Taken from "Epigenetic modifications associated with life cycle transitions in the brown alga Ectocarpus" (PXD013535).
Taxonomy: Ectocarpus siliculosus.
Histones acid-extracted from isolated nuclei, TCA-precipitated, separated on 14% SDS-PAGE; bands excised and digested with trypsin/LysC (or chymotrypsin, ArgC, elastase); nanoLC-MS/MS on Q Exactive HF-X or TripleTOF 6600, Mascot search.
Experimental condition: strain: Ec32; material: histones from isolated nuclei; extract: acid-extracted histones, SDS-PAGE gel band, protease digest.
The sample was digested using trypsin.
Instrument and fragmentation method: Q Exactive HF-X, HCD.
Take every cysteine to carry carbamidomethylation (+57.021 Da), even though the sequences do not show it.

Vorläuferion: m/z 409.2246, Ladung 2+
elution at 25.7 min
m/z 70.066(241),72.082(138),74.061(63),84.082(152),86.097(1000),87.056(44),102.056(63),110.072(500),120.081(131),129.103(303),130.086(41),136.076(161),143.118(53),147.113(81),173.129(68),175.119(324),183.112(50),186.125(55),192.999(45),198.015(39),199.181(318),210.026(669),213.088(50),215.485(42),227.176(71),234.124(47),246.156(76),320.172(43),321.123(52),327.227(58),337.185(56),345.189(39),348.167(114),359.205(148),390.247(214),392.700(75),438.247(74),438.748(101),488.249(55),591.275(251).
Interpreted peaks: 175.119 is y1 | 246.156 is y2 | 591.275 is y5 | 227.176 is b2 | 199.181 is a2 | 86.097 is imm. L/I | 102.056 is imm. E
Candidate: LLSEEAR (0.75)
Measured neutral mass: 816.435 Da